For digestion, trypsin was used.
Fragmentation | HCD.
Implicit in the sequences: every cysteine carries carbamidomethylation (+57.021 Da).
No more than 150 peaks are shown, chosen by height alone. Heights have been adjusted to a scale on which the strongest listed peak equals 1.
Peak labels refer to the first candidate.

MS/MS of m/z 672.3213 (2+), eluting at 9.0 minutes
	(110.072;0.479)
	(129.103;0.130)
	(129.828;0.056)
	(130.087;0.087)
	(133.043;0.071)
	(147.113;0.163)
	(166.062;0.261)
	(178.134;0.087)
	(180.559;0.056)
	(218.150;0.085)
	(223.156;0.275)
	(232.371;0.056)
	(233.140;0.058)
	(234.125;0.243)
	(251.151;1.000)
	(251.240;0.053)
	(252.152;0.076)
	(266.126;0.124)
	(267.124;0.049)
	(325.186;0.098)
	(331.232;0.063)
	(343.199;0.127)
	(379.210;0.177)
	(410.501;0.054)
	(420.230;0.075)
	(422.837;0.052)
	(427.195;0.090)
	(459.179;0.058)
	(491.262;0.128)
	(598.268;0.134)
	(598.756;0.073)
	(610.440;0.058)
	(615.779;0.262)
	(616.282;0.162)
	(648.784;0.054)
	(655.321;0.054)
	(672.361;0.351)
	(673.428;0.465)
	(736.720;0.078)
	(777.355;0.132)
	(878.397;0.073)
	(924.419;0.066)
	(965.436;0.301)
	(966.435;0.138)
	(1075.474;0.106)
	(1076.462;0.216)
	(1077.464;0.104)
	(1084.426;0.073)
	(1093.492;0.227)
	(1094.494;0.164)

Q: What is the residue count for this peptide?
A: The peptide is 12 residues long.

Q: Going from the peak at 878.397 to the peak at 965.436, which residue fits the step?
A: A difference of 87.039 is observed; it matches serine (S), residue mass 87.032.

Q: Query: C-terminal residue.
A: K = lysine.

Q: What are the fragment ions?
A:
  110.072 immonium H
  129.103 y1-H2O
  130.087 y1-NH3
  133.043 immonium C(cam)
  147.113 y1
  223.156 a2
  233.140 b2-H2O
  251.151 b2
  252.152 b2 isotope
  266.126 int HQ
  379.210 b3
  420.230 y3
  427.195 b8++
  491.262 y4
  615.779 y11++
  616.282 y11++ isotope
  777.355 y7
  878.397 y8
  924.419 b9
  965.436 y9
  966.435 y9 isotope
  1075.474 y10-H2O
  1076.462 y10-NH3
  1077.464 y10-NH3 isotope
  1093.492 y10
  1094.494 y10 isotope

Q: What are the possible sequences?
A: LHQSTGNDACIK - secure, 99%

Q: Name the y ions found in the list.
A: y1, y3, y4, y7, y8, y9, y10 and y11.

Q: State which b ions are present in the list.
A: b2, b3, b8 and b9.

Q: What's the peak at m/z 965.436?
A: m/z 965.436 is labelled y9, which refers to the last 9 residues (STGNDACIK), charge 1+.

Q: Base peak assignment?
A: The signal at m/z 251.151 is annotated b2: the first 2 residues (LH), charge 1+.